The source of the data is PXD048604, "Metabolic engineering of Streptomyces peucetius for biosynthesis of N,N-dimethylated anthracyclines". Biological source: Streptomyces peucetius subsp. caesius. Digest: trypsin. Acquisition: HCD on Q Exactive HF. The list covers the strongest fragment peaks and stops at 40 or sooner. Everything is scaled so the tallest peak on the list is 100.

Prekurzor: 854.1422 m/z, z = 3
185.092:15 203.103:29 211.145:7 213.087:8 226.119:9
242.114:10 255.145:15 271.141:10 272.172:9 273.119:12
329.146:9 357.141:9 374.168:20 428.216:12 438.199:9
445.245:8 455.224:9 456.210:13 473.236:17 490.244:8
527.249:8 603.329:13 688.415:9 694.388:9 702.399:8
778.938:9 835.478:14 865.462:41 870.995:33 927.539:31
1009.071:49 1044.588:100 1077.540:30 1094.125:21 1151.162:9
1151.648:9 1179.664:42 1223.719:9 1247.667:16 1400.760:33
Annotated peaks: y18++ at 1044.588, y17++ at 1009.071, y21++ at 1179.664, y7 at 865.462, y12 at 1400.760, y15++ at 870.995, y16++ at 927.539, y9 at 1077.540, b2 at 203.103, y19++ at 1094.125, b4 at 374.168, b5 at 473.236, b2-H2O at 185.092, y2-NH3 at 255.145, y14++ at 835.478, y5 at 603.329, b5-NH3 at 456.210, TGN internal at 273.119, b3-H2O at 242.114, GNV internal at 271.141, y13++ at 778.938, b5-H2O at 455.224, b4-NH3 at 357.141, y2 at 272.172, b6-NH3 at 527.249, y4 at 490.244, PD internal at 213.087, y6 at 702.399, PL internal at 211.145
Best hit: TTGNVAYLALRPLLPDYVLSMPR - near certain, 99%
Formula: C117H190N30O32S
Error: +6.4 ppm
Intensity explained: 85%
Bonds covered: 15 of 22
Protein match: tRNA (adenine(58)-N(1))-methyltransferase TrmI (OGH68_06905, A0ABY6I380)
Protein positions: 63-85
Organism: Streptomyces peucetius
Order not fixed by the main ion series: G3-N4, P12-L14, P15-D16, S20-M21, P22-R23